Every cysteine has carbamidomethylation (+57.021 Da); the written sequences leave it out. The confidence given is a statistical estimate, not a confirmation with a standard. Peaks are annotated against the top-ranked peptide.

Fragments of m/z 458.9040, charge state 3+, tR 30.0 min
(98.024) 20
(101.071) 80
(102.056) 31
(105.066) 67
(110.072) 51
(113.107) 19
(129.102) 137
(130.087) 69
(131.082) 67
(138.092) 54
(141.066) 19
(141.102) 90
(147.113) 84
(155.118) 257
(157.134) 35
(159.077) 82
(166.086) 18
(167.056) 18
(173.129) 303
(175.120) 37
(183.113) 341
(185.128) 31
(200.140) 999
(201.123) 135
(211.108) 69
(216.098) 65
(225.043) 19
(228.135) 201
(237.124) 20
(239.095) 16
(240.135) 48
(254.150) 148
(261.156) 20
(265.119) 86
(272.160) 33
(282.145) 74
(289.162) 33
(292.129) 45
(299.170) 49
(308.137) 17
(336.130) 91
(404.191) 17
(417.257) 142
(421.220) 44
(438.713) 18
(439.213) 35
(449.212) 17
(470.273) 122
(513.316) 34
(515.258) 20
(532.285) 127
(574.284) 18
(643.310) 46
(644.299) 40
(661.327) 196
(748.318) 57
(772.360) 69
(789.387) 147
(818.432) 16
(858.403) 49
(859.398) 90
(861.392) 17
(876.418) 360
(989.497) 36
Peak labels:
101.07: Q immonium
102.06: E immonium
129.10: y_1-H2O
130.09: y_1-NH3
131.08: y_2++
141.07: int. AS-H2O
147.11: y_1
157.13: int. LA-CO
159.08: int. AS
173.13: int. SL-CO
183.11: int. SL-H2O
185.13: int. LA
200.14: a_2
201.12: int. SL
211.11: b_2-NH3
216.10: int. SQ
228.14: b_2
254.15: int. LAS-H2O
261.16: y_2
272.16: int. LAS
282.15: b_3-NH3
299.17: b_3
417.26: y_3
438.71: y_7++
515.26: y_4-NH3
532.29: y_4
574.28: y_10++
644.30: y_5-NH3
661.33: y_5
772.36: y_6-NH3
789.39: y_6
858.40: y_7-H2O
859.40: y_7-NH3
876.42: y_7
989.50: y_8
Match: NLASLSQEDRNK, 99%
Theoretical neutral mass: 1373.6899 Da | Mass error: +0.2 ppm | Cleavages seen: 10 of 11 | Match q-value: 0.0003 | Observed mass: 1373.690 Da | Residues the ladder does not order: N1-L2

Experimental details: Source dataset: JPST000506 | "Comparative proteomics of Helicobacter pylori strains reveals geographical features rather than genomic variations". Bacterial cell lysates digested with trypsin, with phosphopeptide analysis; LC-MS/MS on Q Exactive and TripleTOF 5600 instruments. The sample: organism: Helicobacter pylori. Proteins were digested with trypsin.